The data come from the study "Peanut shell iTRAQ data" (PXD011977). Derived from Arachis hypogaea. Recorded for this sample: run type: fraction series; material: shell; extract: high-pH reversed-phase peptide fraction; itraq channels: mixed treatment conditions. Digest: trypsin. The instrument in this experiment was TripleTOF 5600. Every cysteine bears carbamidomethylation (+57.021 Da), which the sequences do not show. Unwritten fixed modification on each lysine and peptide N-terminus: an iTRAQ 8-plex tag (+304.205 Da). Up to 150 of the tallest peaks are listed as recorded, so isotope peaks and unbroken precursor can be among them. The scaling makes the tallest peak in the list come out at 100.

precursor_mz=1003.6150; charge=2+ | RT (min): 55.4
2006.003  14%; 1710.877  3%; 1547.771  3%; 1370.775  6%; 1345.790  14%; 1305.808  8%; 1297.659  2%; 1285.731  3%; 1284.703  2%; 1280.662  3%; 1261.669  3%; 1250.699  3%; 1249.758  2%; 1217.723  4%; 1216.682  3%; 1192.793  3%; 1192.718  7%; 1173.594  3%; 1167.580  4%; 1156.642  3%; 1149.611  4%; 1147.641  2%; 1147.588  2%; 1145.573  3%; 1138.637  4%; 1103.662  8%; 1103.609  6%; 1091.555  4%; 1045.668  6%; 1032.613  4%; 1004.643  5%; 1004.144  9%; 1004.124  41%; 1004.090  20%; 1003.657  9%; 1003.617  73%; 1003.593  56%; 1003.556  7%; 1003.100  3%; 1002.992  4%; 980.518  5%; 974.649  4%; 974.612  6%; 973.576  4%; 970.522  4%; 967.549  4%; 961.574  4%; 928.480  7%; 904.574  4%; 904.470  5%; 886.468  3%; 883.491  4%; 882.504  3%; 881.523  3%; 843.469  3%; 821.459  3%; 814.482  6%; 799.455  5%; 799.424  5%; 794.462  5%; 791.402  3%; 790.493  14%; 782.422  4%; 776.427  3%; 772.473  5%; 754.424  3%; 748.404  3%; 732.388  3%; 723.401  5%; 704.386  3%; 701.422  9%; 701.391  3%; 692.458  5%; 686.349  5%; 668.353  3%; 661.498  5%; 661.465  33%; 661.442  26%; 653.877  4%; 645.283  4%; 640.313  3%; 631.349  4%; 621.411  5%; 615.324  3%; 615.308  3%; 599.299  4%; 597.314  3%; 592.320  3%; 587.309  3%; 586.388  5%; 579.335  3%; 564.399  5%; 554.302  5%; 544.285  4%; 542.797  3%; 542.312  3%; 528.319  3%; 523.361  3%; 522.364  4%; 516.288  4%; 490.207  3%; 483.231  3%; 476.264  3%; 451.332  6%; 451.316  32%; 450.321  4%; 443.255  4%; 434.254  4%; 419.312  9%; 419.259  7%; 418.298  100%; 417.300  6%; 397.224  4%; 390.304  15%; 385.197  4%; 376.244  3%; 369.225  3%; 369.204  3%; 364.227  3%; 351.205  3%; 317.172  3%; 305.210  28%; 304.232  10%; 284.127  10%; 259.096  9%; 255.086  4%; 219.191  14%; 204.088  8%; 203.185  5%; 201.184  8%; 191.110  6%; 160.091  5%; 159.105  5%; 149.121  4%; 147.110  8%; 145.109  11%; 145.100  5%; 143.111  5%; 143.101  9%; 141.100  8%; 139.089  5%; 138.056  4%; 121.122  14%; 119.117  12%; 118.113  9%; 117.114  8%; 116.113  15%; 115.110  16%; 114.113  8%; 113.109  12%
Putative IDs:
1. IPADIFAALEPIK (secure)
Theoretical neutral mass: 2005.2073 Da
Bonds covered: 11 of 12
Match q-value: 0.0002
Taxon: Arachis hypogaea
Order taken from the database: P2-A3
Ion assignments: 451.316 is y1 +K | 564.399 is y2 +I | 661.465 is y3 +P | 790.493 is y4 +E | 974.612 is y6 +AL | 1045.668 is y7 +A | 1192.718 is y8 +F | 1305.808 is y9 +I | 418.298 is b1 +I | 586.388 is b3 +PA | 701.422 is b4 +D | 814.482 is b5 +I | 961.574 is b6 +F | 1032.613 is b7 +A | 1103.662 is b8 +A | 1345.790 is b10 +LE | 772.473 is y4-H2O | 390.304 is a1 | 1003.617 is precursor++ | 284.127 is internal PAD | 113.109 is reporter | 114.113 is reporter | 115.110 is reporter | 116.113 is reporter | 117.114 is reporter | 118.113 is reporter | 119.117 is reporter | 121.122 is reporter | 1004.124 is precursor++ iso1